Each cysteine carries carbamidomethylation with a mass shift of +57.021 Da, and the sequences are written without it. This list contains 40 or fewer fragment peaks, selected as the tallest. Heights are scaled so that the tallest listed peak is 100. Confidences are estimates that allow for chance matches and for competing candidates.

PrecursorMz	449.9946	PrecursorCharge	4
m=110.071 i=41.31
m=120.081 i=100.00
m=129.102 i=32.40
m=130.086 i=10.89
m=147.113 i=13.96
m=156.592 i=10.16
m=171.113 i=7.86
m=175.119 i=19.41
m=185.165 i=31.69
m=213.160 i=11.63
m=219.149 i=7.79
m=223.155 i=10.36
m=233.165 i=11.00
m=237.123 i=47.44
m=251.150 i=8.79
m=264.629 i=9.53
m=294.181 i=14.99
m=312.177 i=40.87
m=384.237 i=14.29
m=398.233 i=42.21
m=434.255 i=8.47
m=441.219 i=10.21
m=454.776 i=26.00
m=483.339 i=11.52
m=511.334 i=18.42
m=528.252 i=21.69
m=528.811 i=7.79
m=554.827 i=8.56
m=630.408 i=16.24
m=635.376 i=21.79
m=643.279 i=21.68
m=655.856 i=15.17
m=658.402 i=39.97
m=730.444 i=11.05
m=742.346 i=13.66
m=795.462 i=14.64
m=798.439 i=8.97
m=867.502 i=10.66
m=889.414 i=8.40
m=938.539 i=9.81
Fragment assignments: 110.07 = immonium H; 120.08 = immonium F; 156.59 = y2 2+; 175.12 = y1; 223.16 = int(HL-CO); 251.15 = int(HL); 264.63 = y4 2+; 312.18 = y2; 398.23 = b6 2+; 441.22 = y3; 454.78 = b7 2+; 483.34 = a4; 511.33 = b4; 528.25 = y4; 630.41 = a5; 643.28 = y5; 658.40 = b5; 742.35 = y6; 795.46 = b6; 889.41 = y7
Sequence: RLQLFHLFVDSEHR
Confidence in the match: 99%
Molecular formula: C82H125N25O21 | Theoretical neutral mass: 1795.9482 Da | Intensity explained: 61% | Backbone bonds with an ion: 10 of 13 | From protein: N-acetyltransferase 8 (NAT8, Q9UHE5) | Protein positions: 136-149 | Neutral mass: 1795.949 Da

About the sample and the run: Sample origin: Homo sapiens. Sample conditions: clinical group: histologically normal; time: adult; material: kidney; extract: SDS-PAGE gel protein fractionation; method: gel fractionation, LTQ Orbitrap Elite; fraction: 28. The protein sample was treated with trypsin for digestion. Tandem mass spectra were obtained by HCD.